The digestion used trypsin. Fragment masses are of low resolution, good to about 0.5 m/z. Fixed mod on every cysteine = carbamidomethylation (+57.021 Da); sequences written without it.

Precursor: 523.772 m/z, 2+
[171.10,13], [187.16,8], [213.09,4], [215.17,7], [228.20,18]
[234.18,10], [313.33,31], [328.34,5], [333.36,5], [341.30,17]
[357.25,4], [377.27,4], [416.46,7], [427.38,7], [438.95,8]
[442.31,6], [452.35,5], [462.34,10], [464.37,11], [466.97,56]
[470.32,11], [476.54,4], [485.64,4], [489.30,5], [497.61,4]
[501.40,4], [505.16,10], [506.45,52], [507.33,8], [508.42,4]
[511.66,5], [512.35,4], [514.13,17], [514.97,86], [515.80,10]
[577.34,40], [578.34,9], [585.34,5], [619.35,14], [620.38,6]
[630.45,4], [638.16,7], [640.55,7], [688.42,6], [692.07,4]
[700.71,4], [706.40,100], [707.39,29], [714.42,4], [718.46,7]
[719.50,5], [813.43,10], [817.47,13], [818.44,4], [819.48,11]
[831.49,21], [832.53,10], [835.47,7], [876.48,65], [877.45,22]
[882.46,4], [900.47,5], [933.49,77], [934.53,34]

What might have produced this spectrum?
* IGGLEDEVSK	0.99

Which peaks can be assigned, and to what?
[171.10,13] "b2", [187.16,8] "?", [213.09,4] "?", [215.17,7] "?", [228.20,18] "b3"
[234.18,10] "y2", [313.33,31] "a4", [328.34,5] "?", [333.36,5] "y3", [341.30,17] "b4"
[357.25,4] "?", [377.27,4] "?", [416.46,7] "?", [427.38,7] "?", [438.95,8] "y8 2+"
[442.31,6] "a5", [452.35,5] "b5-H2O", [462.34,10] "y4", [464.37,11] "?", [466.97,56] "?"
[470.32,11] "b5", [476.54,4] "?", [485.64,4] "?", [489.30,5] "?", [497.61,4] "?"
[501.40,4] "?", [505.16,10] "?", [506.45,52] "?", [507.33,8] "?", [508.42,4] "?"
[511.66,5] "?", [512.35,4] "?", [514.13,17] "?", [514.97,86] "parent-H2O 2+", [515.80,10] "?"
[577.34,40] "y5", [578.34,9] "y5 M+1", [585.34,5] "b6", [619.35,14] "?", [620.38,6] "?"
[630.45,4] "?", [638.16,7] "?", [640.55,7] "?", [688.42,6] "y6-H2O", [692.07,4] "?"
[700.71,4] "?", [706.40,100] "y6", [707.39,29] "y6 M+1", [714.42,4] "b7", [718.46,7] "?"
[719.50,5] "?", [813.43,10] "b8", [817.47,13] "?", [818.44,4] "?", [819.48,11] "y7"
[831.49,21] "?", [832.53,10] "?", [835.47,7] "?", [876.48,65] "y8", [877.45,22] "y8 M+1"
[882.46,4] "b9-H2O", [900.47,5] "b9", [933.49,77] "y9", [934.53,34] "y9 M+1"

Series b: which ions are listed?
b2, b3, b4, b5, b6, b7, b8 and b9.

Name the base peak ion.
The ion y6 gives the peak at m/z 706.40; it corresponds to the last 6 residues (EDEVSK), charge 1+.

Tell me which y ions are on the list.
y2, y3, y4, y5, y6, y7, y8 and y9.